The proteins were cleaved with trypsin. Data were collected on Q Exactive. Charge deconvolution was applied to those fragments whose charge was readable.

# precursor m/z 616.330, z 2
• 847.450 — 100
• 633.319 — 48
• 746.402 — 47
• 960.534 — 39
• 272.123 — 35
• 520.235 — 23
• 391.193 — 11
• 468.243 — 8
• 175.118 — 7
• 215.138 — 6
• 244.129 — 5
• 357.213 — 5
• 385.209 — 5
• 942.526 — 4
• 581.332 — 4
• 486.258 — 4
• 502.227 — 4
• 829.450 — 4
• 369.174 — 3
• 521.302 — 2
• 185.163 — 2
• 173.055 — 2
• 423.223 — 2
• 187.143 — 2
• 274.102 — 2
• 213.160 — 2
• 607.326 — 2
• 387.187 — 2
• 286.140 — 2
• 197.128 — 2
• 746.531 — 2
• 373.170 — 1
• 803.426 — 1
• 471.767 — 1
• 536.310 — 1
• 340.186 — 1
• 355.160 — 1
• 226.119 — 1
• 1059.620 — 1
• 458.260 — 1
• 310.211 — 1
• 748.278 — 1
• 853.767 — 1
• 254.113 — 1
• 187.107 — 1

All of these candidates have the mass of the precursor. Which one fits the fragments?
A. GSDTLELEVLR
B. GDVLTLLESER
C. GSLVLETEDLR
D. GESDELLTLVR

Answer: B, GDVLTLLESER.

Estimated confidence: 0.99
Peak assignments: y(7) 847.450; y(5) 633.319; y(6) 746.402; y(8) 960.534; b(3) 272.123; y(4) 520.235; y(3) 391.193; b(5)-H2O 468.243; y(1) 175.118; internal-LT 215.138; a(3) 244.129; a(4) 357.213; b(4) 385.209; y(8)-H2O 942.526; b(6)-H2O 581.332; b(5) 486.258; y(4)-H2O 502.227; y(9)-H2O++ 521.302; internal-VL-CO 185.163; b(2) 173.055; internal-LT-CO 187.143; internal-VL 213.160; precursor-H2O++ 607.326; internal-LT-H2O 197.128; y(8)-H2O++ 471.767; a(5) 458.260; b(3)-H2O 254.113